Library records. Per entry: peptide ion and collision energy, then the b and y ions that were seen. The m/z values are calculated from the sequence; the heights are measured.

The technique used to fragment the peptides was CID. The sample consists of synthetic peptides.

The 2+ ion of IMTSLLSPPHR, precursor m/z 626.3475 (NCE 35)
[175.119, 1] y1 | [245.132, 3] b2 | [297.161, 1] y5^2+ | [312.178, 1] y2 | [346.180, 3] b3 | [353.703, 1] y6^2+ | [409.231, 6] y3 | [410.245, 2] y7^2+ | [433.212, 4] b4 | [453.761, 2] y8^2+
[504.285, 24] y9^2+ | [506.283, 100] y4 | [539.292, 1] b10^2+ | [546.296, 17] b5 | [569.805, 7] y10^2+ | [593.315, 81] y5 | [659.380, 11] b6 | [706.399, 53] y6 | [746.412, 12] b7 | [819.484, 8] y7
[843.464, 1] b8 | [906.516, 10] y8 | [940.517, 1] b9 | [1007.563, 19] y9 | [1077.576, 6] b10 | [1138.604, 1] y10

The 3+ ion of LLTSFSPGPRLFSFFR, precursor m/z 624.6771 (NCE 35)
[227.175, 8] b2 | [235.132, 1] y3^2+ | [278.648, 1] y4^2+ | [322.187, 1] y2 | [328.223, 2] b3 | [352.182, 1] y5^2+ | [408.724, 1] y6^2+ | [415.255, 1] b4 | [469.256, 1] y3 | [486.774, 1] y7^2+
[528.795, 2] b10^2+ | [535.301, 6] y8^2+ | [556.288, 1] y4 | [562.324, 3] b5 | [563.811, 2] y9^2+ | [585.338, 1] b11^2+ | [649.356, 1] b6 | [655.854, 30] y11^2+ | [658.872, 1] b12^2+ | [702.388, 1] b13^2+
[703.356, 1] y5 | [729.388, 30] y12^2+ | [746.408, 1] b7 | [772.904, 27] y13^2+ | [775.922, 1] b14^2+ | [816.440, 1] y6 | [823.428, 100] y14^2+ | [849.456, 1] b15^2+ | [879.970, 6] y15^2+ | [972.541, 1] y7

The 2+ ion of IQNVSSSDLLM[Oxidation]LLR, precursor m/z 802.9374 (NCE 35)
[242.150, 8] b2 | [288.203, 6] y2 | [356.193, 11] b3 | [401.287, 10] y3 | [445.262, 1] y7^2+ | [455.261, 16] b4 | [532.294, 1] y9^2+ | [542.293, 6] b5 | [548.323, 23] y4 | [625.345, 2] y11^2+
[629.325, 4] b6 | [661.407, 20] y5 | [682.366, 4] y12^2+ | [716.357, 6] b7 | [746.395, 13] y13^2+ | [774.491, 24] y6 | [831.384, 5] b8 | [889.518, 14] y7 | [944.468, 9] b9 | [976.550, 23] y8
[1057.552, 11] b10 | [1063.582, 29] y9 | [1150.614, 100] y10 | [1204.588, 8] b11 | [1249.682, 12] y11 | [1317.672, 6] b12 | [1363.725, 38] y12 | [1430.756, 19] b13

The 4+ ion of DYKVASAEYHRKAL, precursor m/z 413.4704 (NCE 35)
[132.102, 2] y1 | [163.117, 1] y4^3+ | [166.121, 1] y3^2+ | [203.139, 1] y2 | [253.634, 1] b4^2+ | [263.157, 1] y6^3+ | [279.098, 9] b2 | [289.153, 8] b5^2+ | [306.171, 1] y7^3+ | [312.701, 1] y5^2+
[329.851, 8] y8^3+ | [332.669, 4] b6^2+ | [358.861, 34] y9^3+ | [368.187, 4] b7^2+ | [394.232, 22] y6^2+ | [407.193, 3] b3 | [415.563, 1] y11^3+ | [440.883, 1] b11^3+ | [458.754, 100] y7^2+ | [483.581, 1] b12^3+
[487.335, 1] y4 | [494.272, 33] y8^2+ | [506.261, 32] b4 | [507.260, 14] b13^3+ | [512.616, 17] y13^3+ | [537.788, 68] y9^2+ | [573.307, 15] y10^2+ | [577.298, 7] b5 | [582.770, 1] b10^2+ | [622.841, 5] y11^2+
[624.394, 1] y5 | [664.330, 2] b6 | [686.888, 1] y12^2+ | [735.367, 1] b7 | [760.386, 1] b13^2+ | [787.457, 1] y6 | [864.410, 1] b8

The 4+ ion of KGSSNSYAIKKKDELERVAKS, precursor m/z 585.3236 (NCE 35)
[186.124, 1] b2 | [187.455, 1] y5^3+ | [234.145, 1] y2 | [268.164, 1] y7^3+ | [273.156, 1] b3 | [280.679, 2] y5^2+ | [281.135, 2] b6^2+ | [305.182, 1] y3 | [311.178, 1] y8^3+ | [345.201, 2] y6^2+
[346.186, 1] b10^3+ | [349.521, 2] y9^3+ | [360.188, 1] b4 | [362.667, 1] b7^2+ | [388.884, 1] b11^3+ | [398.185, 1] b8^2+ | [401.743, 7] y7^2+ | [404.250, 1] y4 | [431.582, 1] b12^3+ | [434.917, 6] y11^3+
[466.264, 13] y8^2+ | [469.925, 3] b13^3+ | [474.231, 2] b5 | [477.616, 5] y12^3+ | [512.939, 4] b14^3+ | [515.310, 9] y13^3+ | [518.775, 2] b10^2+ | [523.777, 6] y9^2+ | [550.633, 15] b15^3+ | [561.263, 8] b6
[587.825, 1] y10^2+ | [593.344, 2] y15^3+ | [593.648, 2] b16^3+ | [622.355, 3] y16^3+ | [645.681, 3] b17^3+ | [646.870, 3] b12^2+ | [651.872, 13] y11^2+ | [660.369, 6] y17^3+ | [689.380, 12] y18^3+ | [689.394, 12] y6
[704.383, 22] b13^2+ | [715.920, 19] y12^2+ | [718.390, 19] y19^3+ | [724.326, 3] b7 | [737.397, 100] y20^3+ | [745.081, 59] b20^3+ | [768.904, 8] b14^2+ | [772.462, 12] y13^2+ | [795.363, 6] b8 | [802.478, 3] y7
[807.981, 14] y14^2+ | [825.446, 5] b15^2+ | [889.512, 8] y15^2+ | [889.968, 8] b16^2+ | [908.447, 9] b9 | [931.521, 4] y8 | [933.028, 4] y16^2+ | [990.050, 4] y17^2+ | [1017.553, 1] b18^2+ | [1033.566, 2] y18^2+
[1036.542, 4] b10 | [1046.548, 3] y9 | [1053.071, 6] b19^2+ | [1077.082, 1] y19^2+ | [1164.637, 1] b11 | [1174.643, 1] y10 | [1302.738, 1] y11 | [1430.833, 1] y12

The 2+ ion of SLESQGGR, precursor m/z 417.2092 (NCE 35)
[175.119, 4] y1 | [201.123, 43] b2 | [209.114, 1] y4^2+ | [232.140, 3] y2 | [252.630, 1] y5^2+ | [289.162, 20] y3 | [317.151, 7] y6^2+ | [330.166, 15] b3 | [373.693, 4] y7^2+ | [417.198, 1] b4
[417.220, 1] y4 | [504.252, 46] y5 | [545.257, 8] b5 | [602.278, 2] b6 | [633.295, 100] y6 | [659.299, 1] b7 | [746.379, 1] y7

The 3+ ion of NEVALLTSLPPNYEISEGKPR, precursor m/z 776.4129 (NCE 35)
[244.093, 1] b2 | [272.172, 1] y2 | [337.185, 1] y6^2+ | [343.161, 2] b3 | [400.267, 1] y3 | [414.198, 2] b4 | [457.288, 1] y4 | [458.248, 1] y8^2+ | [527.282, 3] b5 | [539.780, 1] y9^2+
[586.331, 1] y5 | [640.366, 6] b6 | [645.328, 1] y11^2+ | [673.363, 1] y6 | [693.854, 100] y12^2+ | [741.414, 6] b7 | [750.396, 30] y13^2+ | [786.447, 1] y7 | [793.912, 24] y14^2+ | [828.446, 3] b8
[844.436, 36] y15^2+ | [900.978, 18] y16^2+ | [915.489, 1] y8 | [941.530, 8] b9 | [957.520, 8] y17^2+ | [993.039, 13] y18^2+ | [1028.533, 1] b19^2+ | [1038.583, 1] b10 | [1078.553, 1] y9 | [1107.094, 1] y20^2+
[1135.636, 1] b11 | [1192.596, 1] y10 | [1249.679, 1] b12 | [1289.648, 1] y11 | [1386.701, 1] y12 | [1412.742, 1] b13 | [1541.785, 1] b14 | [1654.869, 1] b15 | [1687.865, 1] y15

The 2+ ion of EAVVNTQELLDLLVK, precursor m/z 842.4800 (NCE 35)
[246.181, 3] y2 | [300.155, 16] b3 | [359.265, 14] y3 | [399.224, 12] b4 | [407.276, 1] y7^2+ | [472.349, 19] y4 | [513.267, 4] b5 | [535.826, 1] y9^2+ | [586.350, 4] y10^2+ | [587.376, 47] y5
[614.314, 4] b6 | [643.372, 4] y11^2+ | [692.906, 25] y12^2+ | [700.460, 32] y6 | [742.373, 22] b7 | [742.440, 22] y13^2+ | [813.544, 28] y7 | [871.416, 4] b8 | [942.587, 47] y8 | [984.500, 8] b9
[1070.646, 43] y9 | [1097.584, 13] b10 | [1171.693, 52] y10 | [1212.611, 11] b11 | [1285.736, 100] y11 | [1325.695, 10] b12 | [1384.805, 43] y12 | [1438.779, 9] b13 | [1483.873, 2] y13 | [1537.847, 8] b14

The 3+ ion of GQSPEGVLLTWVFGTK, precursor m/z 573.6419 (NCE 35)
[186.087, 13] b2 | [248.160, 1] y2 | [273.119, 7] b3 | [276.163, 1] y5^2+ | [305.182, 3] y3 | [369.203, 2] y6^2+ | [370.172, 1] b4 | [419.727, 4] y7^2+ | [452.250, 5] y4 | [476.269, 5] y8^2+
[499.215, 1] b5 | [532.811, 4] y9^2+ | [551.319, 11] y5 | [556.236, 69] b6 | [582.345, 2] y10^2+ | [610.856, 1] y11^2+ | [655.305, 4] b7 | [675.377, 1] y12^2+ | [723.903, 15] y13^2+ | [737.398, 10] y6
[767.419, 100] y14^2+ | [768.389, 9] b8 | [838.446, 10] y7 | [881.473, 2] b9 | [951.530, 2] y8 | [982.520, 1] b10 | [1064.614, 1] y9 | [1163.682, 1] y10 | [1168.600, 1] b11 | [1267.668, 1] b12

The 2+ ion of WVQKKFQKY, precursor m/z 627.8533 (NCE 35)
[182.081, 1] y1 | [271.658, 1] b4^2+ | [286.155, 6] b2 | [293.155, 1] y4^2+ | [310.176, 7] y2 | [357.203, 1] y5^2+ | [409.240, 1] b6^2+ | [414.214, 5] b3 | [421.250, 2] y6^2+ | [438.235, 1] y3
[473.269, 1] b7^2+ | [485.279, 7] y7^2+ | [534.814, 9] y8^2+ | [537.316, 100] b8^2+ | [542.309, 2] b4 | [585.303, 6] y4 | [670.404, 4] b5 | [713.398, 9] y5 | [817.472, 3] b6 | [841.493, 10] y6
[945.531, 10] b7 | [969.552, 11] y7 | [1068.620, 1] y8 | [1073.625, 1] b8